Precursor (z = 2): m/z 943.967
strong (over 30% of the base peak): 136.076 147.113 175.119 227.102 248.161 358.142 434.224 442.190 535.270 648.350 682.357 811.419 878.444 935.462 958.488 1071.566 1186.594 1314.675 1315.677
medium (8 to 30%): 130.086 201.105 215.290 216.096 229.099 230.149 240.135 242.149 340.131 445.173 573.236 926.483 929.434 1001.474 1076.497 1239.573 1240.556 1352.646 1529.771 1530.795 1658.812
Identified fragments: no ion series assigned
Suggested sequence: not identified

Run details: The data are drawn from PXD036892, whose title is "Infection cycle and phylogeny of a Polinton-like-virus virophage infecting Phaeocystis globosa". Experimental condition: method: Q Exactive HF. Digestion was done with trypsin. Which fragmentation method? HCD.